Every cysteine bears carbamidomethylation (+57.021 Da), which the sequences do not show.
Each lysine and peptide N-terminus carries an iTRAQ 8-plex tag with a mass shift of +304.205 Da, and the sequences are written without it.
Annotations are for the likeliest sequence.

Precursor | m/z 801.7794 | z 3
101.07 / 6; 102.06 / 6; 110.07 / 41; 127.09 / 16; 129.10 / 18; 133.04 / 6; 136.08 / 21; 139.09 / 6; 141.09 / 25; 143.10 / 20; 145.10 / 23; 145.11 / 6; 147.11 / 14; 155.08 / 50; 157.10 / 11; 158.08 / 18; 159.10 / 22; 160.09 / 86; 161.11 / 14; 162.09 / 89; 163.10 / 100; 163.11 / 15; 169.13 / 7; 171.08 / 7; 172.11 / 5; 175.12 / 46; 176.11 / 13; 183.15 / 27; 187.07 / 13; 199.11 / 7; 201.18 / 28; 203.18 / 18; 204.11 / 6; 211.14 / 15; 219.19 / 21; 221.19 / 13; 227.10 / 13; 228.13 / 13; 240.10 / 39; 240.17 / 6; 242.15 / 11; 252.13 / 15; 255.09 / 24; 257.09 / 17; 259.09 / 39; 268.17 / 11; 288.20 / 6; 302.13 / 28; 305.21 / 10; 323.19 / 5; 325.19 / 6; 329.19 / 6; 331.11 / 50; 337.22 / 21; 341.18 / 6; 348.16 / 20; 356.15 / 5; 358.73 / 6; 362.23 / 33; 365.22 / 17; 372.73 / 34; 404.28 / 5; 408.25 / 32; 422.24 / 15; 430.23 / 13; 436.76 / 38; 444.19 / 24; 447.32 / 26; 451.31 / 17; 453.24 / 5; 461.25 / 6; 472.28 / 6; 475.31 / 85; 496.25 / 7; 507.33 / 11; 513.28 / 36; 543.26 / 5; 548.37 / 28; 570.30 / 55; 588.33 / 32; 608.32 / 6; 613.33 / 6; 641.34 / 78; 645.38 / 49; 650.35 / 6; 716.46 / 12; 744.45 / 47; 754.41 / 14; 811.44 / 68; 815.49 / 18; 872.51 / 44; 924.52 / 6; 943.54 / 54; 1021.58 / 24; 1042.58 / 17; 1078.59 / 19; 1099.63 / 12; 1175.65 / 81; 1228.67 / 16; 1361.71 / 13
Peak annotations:
475.31 b2+
1175.65 y13+
641.34 y7+
811.44 y9+
570.30 y6+
943.54 b8+
645.38 b4+
744.45 b5+
175.12 y1+
872.51 b7+
513.28 y5+
362.23 b1+
588.33 y13++
447.32 a2+
1021.58 y11+
1078.59 y12+
815.49 b6+
365.22 int PGPL
1228.67 b11+
422.24 int PGPLG
252.13 int PGP
754.41 y8+
228.13 int GVA
1361.71 y15+
716.46 a5+
1099.63 b10+
242.15 int GIA
268.17 int GPL
305.21 intact tag
496.25 y5-NH3+
325.19 int GPLG
924.52 y10+
102.06 imm. E
341.18 int P[Oxidation]GVA
Candidates, best first:
1) GLP[Oxidation]GVAGAVGEPGPLGIAGPP[Oxidation]GAR (70%)
Neutral mass: 2402.316 Da

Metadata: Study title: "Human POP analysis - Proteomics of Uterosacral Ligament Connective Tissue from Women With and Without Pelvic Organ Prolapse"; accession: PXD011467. The biological source of the sample is Homo sapiens. Sample details: material: uterosacral ligament connective tissue. Proteins were cut into peptides with trypsin. Measured on Q Exactive.